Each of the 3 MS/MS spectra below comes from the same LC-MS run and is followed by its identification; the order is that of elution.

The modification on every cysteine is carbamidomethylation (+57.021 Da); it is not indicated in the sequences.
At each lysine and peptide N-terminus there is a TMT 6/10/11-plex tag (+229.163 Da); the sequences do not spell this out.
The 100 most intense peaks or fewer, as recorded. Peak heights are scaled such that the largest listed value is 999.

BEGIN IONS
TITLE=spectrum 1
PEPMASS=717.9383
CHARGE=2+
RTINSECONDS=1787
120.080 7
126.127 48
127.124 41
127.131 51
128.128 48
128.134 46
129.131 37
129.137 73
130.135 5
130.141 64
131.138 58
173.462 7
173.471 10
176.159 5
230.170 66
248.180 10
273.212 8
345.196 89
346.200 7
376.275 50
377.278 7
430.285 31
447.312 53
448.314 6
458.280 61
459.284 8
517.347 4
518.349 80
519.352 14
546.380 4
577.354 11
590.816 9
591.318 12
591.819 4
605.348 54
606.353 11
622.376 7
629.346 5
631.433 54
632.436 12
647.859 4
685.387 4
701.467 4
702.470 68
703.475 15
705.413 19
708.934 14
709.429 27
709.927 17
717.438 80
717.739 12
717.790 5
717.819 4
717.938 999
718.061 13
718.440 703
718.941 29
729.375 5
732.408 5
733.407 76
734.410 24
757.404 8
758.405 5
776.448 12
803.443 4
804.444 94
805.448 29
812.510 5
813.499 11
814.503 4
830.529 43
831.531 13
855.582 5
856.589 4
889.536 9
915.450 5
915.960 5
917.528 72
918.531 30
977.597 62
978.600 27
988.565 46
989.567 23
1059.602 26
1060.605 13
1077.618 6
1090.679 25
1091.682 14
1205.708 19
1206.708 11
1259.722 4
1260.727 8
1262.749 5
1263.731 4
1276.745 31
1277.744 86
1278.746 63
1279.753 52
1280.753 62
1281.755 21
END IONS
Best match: DIFQAIAAK, 99%
Modified residues: only the fixed ones
Backbone bonds with an ion: 8 of 8
Fragment annotation:
ion	m/z
imm(F)	120.080
reporter	126.127
reporter	127.124
reporter	127.131
reporter	128.128
reporter	128.134
reporter	129.131
reporter	129.137
reporter	130.135
reporter	130.141
reporter	131.138
tag ion	230.170
b1	345.196
b1 M+1	346.200
y1	376.275
y1 M+1	377.278
a2	430.285
y2	447.312
y2 M+1	448.314
b2	458.280
b2 M+1	459.284
y3	518.349
y3 M+1	519.352
a3	577.354
b3	605.348
b3 M+1	606.353
y4	631.433
y4 M+1	632.436
y5	702.470
y5 M+1	703.475
a4	705.413
parent-H2O(2+)	708.934
parent-NH3(2+)	709.429
parent-NH3(2+) M+1	709.927
parent(2+)	717.938
parent(2+) M+1	718.440
parent(2+) M+2	718.941
b4	733.407
b4 M+1	734.410
a5	776.448
b5	804.444
b5 M+1	805.448
y6-NH3	813.499
y6-NH3 M+1	814.503
y6	830.529
y6 M+1	831.531
a6	889.536
b6	917.528
b6 M+1	918.531
y7	977.597
y7 M+1	978.600
b7	988.565
b7 M+1	989.567
b8	1059.602
b8 M+1	1060.605
y8	1090.679
y8 M+1	1091.682

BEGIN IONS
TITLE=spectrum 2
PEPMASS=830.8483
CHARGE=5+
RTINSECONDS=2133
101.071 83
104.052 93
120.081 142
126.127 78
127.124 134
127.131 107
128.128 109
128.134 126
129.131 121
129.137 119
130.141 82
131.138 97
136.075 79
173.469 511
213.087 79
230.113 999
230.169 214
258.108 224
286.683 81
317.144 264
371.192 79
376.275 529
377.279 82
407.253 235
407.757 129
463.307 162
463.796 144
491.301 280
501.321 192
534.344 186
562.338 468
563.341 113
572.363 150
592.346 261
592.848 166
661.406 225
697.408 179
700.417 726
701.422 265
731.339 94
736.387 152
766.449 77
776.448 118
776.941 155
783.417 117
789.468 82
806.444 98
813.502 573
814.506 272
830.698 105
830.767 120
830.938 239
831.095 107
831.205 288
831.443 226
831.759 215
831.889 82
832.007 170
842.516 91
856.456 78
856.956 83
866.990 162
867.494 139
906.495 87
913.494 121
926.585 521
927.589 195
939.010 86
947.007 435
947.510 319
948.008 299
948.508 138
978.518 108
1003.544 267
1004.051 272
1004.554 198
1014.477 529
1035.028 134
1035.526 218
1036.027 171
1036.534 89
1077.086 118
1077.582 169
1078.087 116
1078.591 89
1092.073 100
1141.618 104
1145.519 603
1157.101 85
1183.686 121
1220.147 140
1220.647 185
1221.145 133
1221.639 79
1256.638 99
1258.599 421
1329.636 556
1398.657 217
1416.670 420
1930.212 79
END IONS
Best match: TAVAQLLQEISAEQGTQFICTTFRPEIVQVADK, 99%
Modified residues: only the fixed ones
Backbone bonds with an ion: 17 of 32
Fragment annotation:
ion	m/z
imm(Q)	101.071
imm(F)	120.081
reporter	126.127
reporter	127.124
reporter	127.131
reporter	128.128
reporter	128.134
reporter	129.131
reporter	129.137
reporter	130.141
reporter	131.138
tag ion	230.169
LQE internal	371.192
y1	376.275
y1 M+1	377.279
y2	491.301
b3	501.321
y3	562.338
y3 M+1	563.341
b4	572.363
y4	661.406
b5	700.417
b5 M+1	701.422
y5	789.468
b6	813.502
b6 M+1	814.506
y20(3+)	856.456
y13(2+)	866.990
y13(2+) M+1	867.494
b7	926.585
b7 M+1	927.589
y14(2+)	947.007
y14(2+) M+1	947.510
y14(2+) M+2	948.008
y14(2+) M+3	948.508
y15(2+)	1003.544
y15(2+) M+1	1004.051
y15(2+) M+2	1004.554
y16(2+)	1077.086
y16(2+) M+1	1077.582
y16(2+) M+2	1078.087
y16(2+) M+3	1078.591
b9	1183.686
y19(2+)	1220.147
y19(2+) M+1	1220.647
y19(2+) M+2	1221.145
y19(2+) M+3	1221.639

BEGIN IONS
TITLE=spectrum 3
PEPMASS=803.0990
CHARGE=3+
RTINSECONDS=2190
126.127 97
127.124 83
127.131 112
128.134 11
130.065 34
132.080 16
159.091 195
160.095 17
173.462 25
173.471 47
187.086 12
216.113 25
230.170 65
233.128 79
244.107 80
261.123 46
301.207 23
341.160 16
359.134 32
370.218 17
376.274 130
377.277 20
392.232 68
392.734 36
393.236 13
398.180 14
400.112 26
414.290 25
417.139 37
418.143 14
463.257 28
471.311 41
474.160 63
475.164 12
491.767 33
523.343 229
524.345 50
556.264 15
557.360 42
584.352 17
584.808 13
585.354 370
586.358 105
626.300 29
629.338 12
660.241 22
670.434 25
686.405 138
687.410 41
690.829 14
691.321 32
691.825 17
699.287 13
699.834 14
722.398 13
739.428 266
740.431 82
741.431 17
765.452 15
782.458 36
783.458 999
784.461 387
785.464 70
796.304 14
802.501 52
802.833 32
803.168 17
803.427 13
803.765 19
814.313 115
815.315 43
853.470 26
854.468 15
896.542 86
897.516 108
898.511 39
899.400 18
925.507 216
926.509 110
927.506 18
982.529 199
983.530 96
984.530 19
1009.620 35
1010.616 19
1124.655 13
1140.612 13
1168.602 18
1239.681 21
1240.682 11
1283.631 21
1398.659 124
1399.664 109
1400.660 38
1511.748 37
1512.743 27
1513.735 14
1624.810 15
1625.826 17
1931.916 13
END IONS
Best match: ALGNPGWGWDDLLPYFK, 99%
Modified residues: only the fixed ones
Backbone bonds with an ion: 15 of 16
Fragment annotation:
ion	m/z
reporter	126.127
reporter	127.124
reporter	127.131
reporter	128.134
imm(W)	159.091
imm(W) M+1	160.095
GW-CO internal	216.113
tag ion	230.170
PY-CO internal	233.128
GW internal	244.107
PY internal	261.123
b1	301.207
PGW internal	341.160
GWD internal	359.134
y1	376.274
y1 M+1	377.277
y4(2+)	392.232
y4(2+) M+1	392.734
y4(2+) M+2	393.236
PGWG internal	398.180
b2	414.290
WDD internal	417.139
WDD internal M+1	418.143
b3	471.311
GWDD internal	474.160
GWDD internal M+1	475.164
y2	523.343
y2 M+1	524.345
a4	557.360
b4	585.354
b4 M+1	586.358
y3	686.405
y3 M+1	687.410
PGWGWD internal	699.287
b6-NH3	722.398
b6	739.428
b6 M+1	740.431
b6 M+2	741.431
y4-H2O	765.452
y4	783.458
y4 M+1	784.461
y4 M+2	785.464
y5	896.542
a7	897.516
b7	925.507
b7 M+1	926.509
b7 M+2	927.506
b8	982.529
b8 M+1	983.530
b8 M+2	984.530
y6	1009.620
y6 M+1	1010.616
y7	1124.655
a9	1140.612
b9	1168.602
y8	1239.681
y8 M+1	1240.682
b10	1283.631
b11	1398.659
b11 M+1	1399.664
b11 M+2	1400.660
b12	1511.748
b12 M+1	1512.743
b12 M+2	1513.735

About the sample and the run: Sample organism: Thermochaetoides thermophila. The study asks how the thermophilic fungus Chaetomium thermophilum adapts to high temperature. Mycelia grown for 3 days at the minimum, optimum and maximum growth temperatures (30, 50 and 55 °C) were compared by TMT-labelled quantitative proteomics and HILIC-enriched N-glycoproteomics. Recorded for this sample: strain: CGMCC 3.17990; material: mycelium; medium: CCM medium; time: 3 days growth; temperature: 30, 50 and 55 °C mixed in one TMT set; fraction: 1. The digesting enzyme was trypsin. Spectra were recorded on Q Exactive Plus using HCD fragmentation.